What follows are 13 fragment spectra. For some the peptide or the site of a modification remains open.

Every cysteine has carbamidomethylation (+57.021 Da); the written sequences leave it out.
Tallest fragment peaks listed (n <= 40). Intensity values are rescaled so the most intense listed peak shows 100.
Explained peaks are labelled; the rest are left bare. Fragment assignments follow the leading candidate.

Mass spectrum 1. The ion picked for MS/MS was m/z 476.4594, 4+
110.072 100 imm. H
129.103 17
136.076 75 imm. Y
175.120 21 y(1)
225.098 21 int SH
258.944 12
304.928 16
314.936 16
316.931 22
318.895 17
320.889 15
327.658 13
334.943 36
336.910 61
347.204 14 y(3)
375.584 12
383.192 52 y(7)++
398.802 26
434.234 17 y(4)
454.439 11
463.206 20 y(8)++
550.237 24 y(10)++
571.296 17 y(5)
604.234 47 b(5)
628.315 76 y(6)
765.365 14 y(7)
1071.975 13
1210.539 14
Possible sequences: {"YSHTDLSSSCHGHSATR": "99%"}
Molecular formula: C76H115N27O29S
Matched intensity: 62%

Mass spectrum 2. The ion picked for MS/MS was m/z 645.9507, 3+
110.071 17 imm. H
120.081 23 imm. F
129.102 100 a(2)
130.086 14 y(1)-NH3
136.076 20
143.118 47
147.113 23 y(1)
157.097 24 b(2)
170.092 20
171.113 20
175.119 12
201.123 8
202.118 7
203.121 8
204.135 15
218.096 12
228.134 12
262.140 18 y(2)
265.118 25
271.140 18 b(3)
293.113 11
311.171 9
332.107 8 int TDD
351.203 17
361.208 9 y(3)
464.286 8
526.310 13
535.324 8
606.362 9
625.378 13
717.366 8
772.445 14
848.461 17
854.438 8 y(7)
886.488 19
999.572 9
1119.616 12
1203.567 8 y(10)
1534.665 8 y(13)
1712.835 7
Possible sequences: {"GVNMTDDFDSHLQDVDK": "99%"}
Molecular formula: C80H122N22O32S
Matched intensity: 42%

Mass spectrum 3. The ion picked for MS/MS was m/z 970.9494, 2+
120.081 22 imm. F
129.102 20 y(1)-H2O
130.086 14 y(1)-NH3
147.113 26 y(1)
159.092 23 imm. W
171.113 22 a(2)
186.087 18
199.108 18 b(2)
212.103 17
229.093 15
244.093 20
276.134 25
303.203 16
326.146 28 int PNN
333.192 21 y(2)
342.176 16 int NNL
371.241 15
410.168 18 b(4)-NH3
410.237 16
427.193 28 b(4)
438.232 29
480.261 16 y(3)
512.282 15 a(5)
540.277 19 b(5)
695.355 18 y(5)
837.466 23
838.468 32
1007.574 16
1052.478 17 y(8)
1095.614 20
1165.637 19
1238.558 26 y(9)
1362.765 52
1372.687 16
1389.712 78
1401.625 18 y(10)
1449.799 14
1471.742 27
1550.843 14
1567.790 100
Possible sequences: {"TPNNLYWNDQSQFWK": "99%"}
Molecular formula: C90H121N23O26
Matched intensity: 40%

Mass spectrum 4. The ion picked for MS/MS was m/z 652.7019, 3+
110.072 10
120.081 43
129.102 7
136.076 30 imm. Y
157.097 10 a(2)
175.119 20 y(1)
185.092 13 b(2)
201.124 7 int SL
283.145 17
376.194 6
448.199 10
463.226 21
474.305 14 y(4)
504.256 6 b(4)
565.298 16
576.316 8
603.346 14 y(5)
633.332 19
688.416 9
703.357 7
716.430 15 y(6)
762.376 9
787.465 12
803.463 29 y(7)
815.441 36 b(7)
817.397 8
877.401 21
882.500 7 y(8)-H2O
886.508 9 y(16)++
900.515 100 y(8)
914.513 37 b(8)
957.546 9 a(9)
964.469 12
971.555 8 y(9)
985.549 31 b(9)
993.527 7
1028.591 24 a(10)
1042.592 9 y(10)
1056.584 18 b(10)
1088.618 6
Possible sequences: {"SPYRPTLVAAPSLESLVR": "99%"}
Molecular formula: C88H146N24O26
Matched intensity: 64%

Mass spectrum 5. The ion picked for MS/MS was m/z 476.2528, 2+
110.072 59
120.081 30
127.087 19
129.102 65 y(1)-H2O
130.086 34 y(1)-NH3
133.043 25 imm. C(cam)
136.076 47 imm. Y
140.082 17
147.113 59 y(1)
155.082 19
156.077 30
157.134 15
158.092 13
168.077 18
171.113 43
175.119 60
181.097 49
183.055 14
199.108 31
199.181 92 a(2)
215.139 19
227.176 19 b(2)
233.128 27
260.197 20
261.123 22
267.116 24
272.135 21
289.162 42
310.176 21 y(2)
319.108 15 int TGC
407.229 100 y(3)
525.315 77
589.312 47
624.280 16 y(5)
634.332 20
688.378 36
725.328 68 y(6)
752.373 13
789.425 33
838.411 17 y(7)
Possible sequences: {"ILTGCPYK": "99%"}
Molecular formula: C43H70N10O12S
Matched intensity: 41%
Source protein: BRISC and BRCA1-A complex member 2 (LOC126911969, A0A2H1VI71)

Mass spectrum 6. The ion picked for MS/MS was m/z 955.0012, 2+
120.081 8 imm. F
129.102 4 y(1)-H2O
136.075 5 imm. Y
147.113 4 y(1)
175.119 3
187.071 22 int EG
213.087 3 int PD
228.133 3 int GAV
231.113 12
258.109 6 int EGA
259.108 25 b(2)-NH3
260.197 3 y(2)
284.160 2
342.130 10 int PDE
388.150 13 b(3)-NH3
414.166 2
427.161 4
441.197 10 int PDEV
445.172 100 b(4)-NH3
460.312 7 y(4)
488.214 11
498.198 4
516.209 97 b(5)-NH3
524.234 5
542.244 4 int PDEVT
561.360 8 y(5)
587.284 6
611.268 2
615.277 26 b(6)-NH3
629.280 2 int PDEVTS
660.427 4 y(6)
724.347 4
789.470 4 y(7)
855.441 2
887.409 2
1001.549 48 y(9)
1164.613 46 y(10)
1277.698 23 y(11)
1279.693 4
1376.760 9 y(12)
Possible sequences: {"QFEGAVIYPDEVTSLLK": "99%"}
Molecular formula: C88H137N19O28
Matched intensity: 88%

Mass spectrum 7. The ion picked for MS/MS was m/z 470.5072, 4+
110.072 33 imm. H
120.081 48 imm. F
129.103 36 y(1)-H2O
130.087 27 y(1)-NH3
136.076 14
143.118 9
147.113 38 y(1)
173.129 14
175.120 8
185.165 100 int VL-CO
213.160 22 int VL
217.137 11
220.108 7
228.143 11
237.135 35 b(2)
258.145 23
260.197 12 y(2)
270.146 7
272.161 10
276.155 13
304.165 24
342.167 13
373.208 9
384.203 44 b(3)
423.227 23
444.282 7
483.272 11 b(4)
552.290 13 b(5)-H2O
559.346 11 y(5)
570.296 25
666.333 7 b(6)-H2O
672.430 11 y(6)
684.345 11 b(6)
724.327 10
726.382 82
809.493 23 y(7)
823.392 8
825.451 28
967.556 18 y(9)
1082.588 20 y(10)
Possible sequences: {"VHFVSNIDGTHLAEVLK": "99%"}
Molecular formula: C85H135N23O25
Matched intensity: 59%

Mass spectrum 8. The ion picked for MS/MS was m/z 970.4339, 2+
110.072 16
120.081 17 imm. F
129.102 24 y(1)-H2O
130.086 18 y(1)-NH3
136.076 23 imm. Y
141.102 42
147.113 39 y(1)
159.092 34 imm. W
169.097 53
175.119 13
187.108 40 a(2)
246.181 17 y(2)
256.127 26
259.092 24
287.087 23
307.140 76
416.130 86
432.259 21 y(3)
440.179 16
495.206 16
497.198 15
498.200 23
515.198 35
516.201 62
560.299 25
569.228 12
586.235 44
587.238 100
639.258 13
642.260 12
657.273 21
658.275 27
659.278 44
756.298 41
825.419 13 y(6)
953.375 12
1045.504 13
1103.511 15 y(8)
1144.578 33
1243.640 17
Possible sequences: {"DVPASGM[+15.9949]YFMTYEWVK": "80%", "DVPASGMYFM[+15.9949]TYEWVK": "10%"}
The doubt is over which residue is modified.

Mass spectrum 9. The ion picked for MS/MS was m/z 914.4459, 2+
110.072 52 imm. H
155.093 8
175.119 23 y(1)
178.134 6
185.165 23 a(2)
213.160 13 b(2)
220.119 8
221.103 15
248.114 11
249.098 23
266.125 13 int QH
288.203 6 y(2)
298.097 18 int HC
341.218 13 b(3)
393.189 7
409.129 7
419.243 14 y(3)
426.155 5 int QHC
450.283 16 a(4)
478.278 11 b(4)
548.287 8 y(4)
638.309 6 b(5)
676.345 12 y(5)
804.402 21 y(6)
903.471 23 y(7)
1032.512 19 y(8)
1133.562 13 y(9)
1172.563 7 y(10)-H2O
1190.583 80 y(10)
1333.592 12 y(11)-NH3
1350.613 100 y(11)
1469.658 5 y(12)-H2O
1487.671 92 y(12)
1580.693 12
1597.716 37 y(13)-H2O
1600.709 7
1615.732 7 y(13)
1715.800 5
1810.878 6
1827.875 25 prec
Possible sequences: {"IVQHCGTEVQQEMLR": "99%"}
Molecular formula: C75H126N24O25S2
Matched intensity: 86%

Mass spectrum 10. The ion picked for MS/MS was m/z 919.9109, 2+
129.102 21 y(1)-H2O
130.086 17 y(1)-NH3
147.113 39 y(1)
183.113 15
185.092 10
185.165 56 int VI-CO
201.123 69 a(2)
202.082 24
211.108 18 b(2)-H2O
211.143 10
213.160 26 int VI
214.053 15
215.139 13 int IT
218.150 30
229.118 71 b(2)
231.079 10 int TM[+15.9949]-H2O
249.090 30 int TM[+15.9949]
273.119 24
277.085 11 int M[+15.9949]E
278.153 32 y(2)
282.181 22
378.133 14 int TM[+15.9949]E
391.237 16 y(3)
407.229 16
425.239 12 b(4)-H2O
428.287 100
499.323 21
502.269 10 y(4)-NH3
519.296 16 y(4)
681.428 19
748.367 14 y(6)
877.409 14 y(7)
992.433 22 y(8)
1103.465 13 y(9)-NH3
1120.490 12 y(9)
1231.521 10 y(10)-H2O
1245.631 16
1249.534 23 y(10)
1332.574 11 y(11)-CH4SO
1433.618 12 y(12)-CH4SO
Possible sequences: {"EVITM[+15.9949]EQDENDQLMK": "99%"}
Molecular formula: C74H123N19O31S2
Matched intensity: 65%

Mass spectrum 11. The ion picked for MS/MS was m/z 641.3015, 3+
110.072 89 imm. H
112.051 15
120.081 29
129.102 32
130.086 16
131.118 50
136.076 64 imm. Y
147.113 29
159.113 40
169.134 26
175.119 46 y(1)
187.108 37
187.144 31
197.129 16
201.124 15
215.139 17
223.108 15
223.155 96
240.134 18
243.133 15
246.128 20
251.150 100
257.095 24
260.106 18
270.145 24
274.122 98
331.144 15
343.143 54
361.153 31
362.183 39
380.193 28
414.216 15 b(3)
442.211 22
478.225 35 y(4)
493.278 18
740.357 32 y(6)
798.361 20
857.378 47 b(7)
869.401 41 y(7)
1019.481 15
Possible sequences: {"LYHEENAPVEVYSSER": "90%"}
Molecular formula: C84H124N22O30
Matched intensity: 27%

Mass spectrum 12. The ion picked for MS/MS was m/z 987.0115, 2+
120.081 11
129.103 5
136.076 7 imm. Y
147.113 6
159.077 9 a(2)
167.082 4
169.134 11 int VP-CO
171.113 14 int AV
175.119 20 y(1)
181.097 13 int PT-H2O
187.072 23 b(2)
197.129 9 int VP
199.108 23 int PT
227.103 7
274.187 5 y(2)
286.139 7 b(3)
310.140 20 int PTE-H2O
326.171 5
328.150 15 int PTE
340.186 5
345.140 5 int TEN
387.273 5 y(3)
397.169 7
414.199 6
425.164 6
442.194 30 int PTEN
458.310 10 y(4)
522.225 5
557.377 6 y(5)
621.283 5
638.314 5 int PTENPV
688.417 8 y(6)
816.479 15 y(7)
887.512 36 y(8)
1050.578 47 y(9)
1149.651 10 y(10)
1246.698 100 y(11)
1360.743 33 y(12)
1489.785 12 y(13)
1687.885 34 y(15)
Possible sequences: {"DAVPTENPVYAQMVALVR": "99%"}
Molecular formula: C87H141N23O27S
Matched intensity: 88%
Source protein: Importin-5 (LOC118262844, A0A2H1V8C6)

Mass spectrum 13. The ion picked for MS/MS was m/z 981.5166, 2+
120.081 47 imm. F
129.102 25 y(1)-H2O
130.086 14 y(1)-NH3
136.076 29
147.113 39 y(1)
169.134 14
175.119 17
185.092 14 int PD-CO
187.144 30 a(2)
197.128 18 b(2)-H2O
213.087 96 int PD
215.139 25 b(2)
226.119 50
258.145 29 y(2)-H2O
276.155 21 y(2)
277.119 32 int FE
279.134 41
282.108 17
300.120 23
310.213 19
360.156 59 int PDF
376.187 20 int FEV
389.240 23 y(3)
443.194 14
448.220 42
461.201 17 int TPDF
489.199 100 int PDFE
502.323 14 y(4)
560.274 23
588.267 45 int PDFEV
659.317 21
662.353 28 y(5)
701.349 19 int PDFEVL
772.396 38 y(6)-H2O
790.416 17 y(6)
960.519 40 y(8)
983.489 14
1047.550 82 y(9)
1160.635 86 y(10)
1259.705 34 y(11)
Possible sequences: {"LTPDFEVLSGLQCIIEK": "99%"}
Molecular formula: C88H144N20O28S
Matched intensity: 76%

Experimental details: The study's record names Spodoptera frugiperda and Trichoplusia ni. Digestion protease: trypsin. Note that fragments of known charge are reported as if singly charged.